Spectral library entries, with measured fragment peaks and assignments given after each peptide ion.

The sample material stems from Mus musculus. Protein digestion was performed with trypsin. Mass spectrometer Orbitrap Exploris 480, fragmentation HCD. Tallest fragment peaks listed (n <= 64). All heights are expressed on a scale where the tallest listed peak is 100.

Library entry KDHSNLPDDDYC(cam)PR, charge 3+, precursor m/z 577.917
110.0712 100 [Imm-H] | 120.0807 16 | 129.1021 75 | 130.0862 40 | 136.0752 33 [Imm-Y] | 147.1126 70
159.1132 9 | 171.1124 21 | 175.1189 43 [y1] | 185.0924 11 | 185.1285 11 | 185.1641 29
201.1232 10 | 213.0876 17 | 213.1599 13 | 223.1551 10 | 227.8092 16 | 234.1446 11
239.1140 16 | 242.1511 9 | 244.1660 14 | 246.1815 41 | 260.1975 10 | 272.1723 14 [y2]
297.1191 19 | 315.1295 66 | 333.1391 27 | 347.2297 14 | 348.1711 10 [b6^2+] | 386.2046 15
396.1888 28 | 404.2153 32 | 414.1978 53 | 432.2054 26 [y3] | 434.2617 14 | 448.7186 25
451.2649 12 | 471.7198 20 | 472.2221 21 | 491.2725 13 | 493.2598 11 | 513.2739 14
519.2013 20 [y8^2+] | 521.7703 44 | 529.2900 10 | 534.2868 11 | 542.3034 18 | 560.3109 38
561.2733 12 | 568.8101 10 | 569.2941 18 | 595.2650 21 [y4] | 686.3638 24 | 695.3480 12 [b6]
785.4341 17 | 807.4220 13 | 825.3229 16 [y6] | 896.4482 23 | 914.4684 13 | 940.3538 16 [y7]
942.3983 16 | 985.5167 11 | 1037.4015 22 [y8] | 1042.5277 37
Chance of being right: 99%

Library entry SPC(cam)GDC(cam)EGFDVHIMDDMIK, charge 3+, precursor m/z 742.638
110.0712 100 [Imm-H] | 120.0807 97 [Imm-F] | 129.1021 66 [y1-H2O] | 130.0651 15 | 130.0861 53 [y1-NH3] | 133.0429 63 [Imm-C(cam)]
136.0754 64 | 147.1126 85 [y1] | 157.0970 61 [a2] | 159.0912 13 | 175.1193 32 | 185.0917 31 [b2]
197.1275 15 | 199.1069 15 | 201.1233 21 | 215.1391 17 | 219.1484 13 | 227.7858 13
229.1173 13 | 231.1148 20 | 237.1330 12 | 249.1234 35 | 258.1444 26 | 260.1957 23 [y2]
277.1171 25 | 333.0861 19 [internal C(cam)GD] | 345.1223 14 [b3] | 345.2119 72 | 358.1757 20 | 369.2234 30
391.2364 15 [y3] | 425.2021 14 | 430.1391 14 [internal PC(cam)GD] | 501.7395 26 [y8^2+] | 506.2656 18 [y4] | 530.2355 14
551.2750 13 [y9^2+] | 605.3344 16 | 612.2437 15 | 621.2842 13 [y5] | 692.3474 14 | 711.3317 19
724.3702 18 | 725.3905 29 | 726.3079 16 | 751.4260 21 | 752.3153 39 | 753.3342 14
837.4454 20 | 865.4157 44 [y7] | 875.3421 15 | 875.8829 14 | 876.4060 16 | 905.4172 13
918.3434 15 [b16^2+] | 1002.4838 42 [y8] | 1038.3275 15 | 1078.5725 37 | 1079.5737 46 | 1080.5601 15
1125.3479 17 [b10] | 1165.5604 14 | 1216.5582 13 [y10] | 1420.6555 13 [y12]
Chance of being right: 99%

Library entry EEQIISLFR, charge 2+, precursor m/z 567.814
110.0712 8 | 120.0806 30 [Imm-F] | 129.0657 5 | 129.1022 5 | 130.0859 4 | 136.0755 24
147.1127 5 | 158.0923 4 [y1-NH3] | 172.1151 2 | 173.1283 3 [internal IS-CO] | 175.1188 18 [y1] | 195.0760 5
196.1441 3 | 197.1281 7 | 199.1799 2 | 201.1234 5 [internal IS] | 213.0867 7 | 214.1550 5 [internal QI-CO]
217.1364 6 | 231.0968 11 [a2] | 233.1645 2 | 240.0985 4 [internal EQ-H2O] | 241.0815 18 [b2-H2O] | 242.1505 3 [internal QI]
251.1004 5 | 258.1084 7 [internal EQ] | 259.0907 4 [b2] | 283.1430 3 | 288.2031 5 | 296.1957 3
305.1605 9 [y2-NH3] | 322.1877 7 [y2] | 327.2849 2 | 341.1443 3 | 351.1283 3 | 360.1605 2
369.1400 38 [b3-H2O] | 373.2070 4 | 387.1503 9 [b3] | 418.2488 3 [y3-NH3] | 419.1918 2 | 429.7625 7 [y7-H2O^2+]
435.2705 6 [y3] | 435.3366 3 | 436.3362 12 | 437.2035 4 | 440.3675 7 | 446.2062 2
454.2308 4 | 454.3459 4 | 482.2226 3 [b4-H2O] | 505.2819 3 | 522.3030 52 [y4] | 549.4194 100
562.3021 2 | 617.3815 3 [y5-H2O] | 618.3520 3 | 635.3868 68 [y5] | 748.4710 29 [y6] | 775.4148 2
858.5172 2 [y7-H2O] | 859.5089 6 [y7-NH3] | 876.5298 18 [y7] | 890.4369 7
Chance of being right: 99%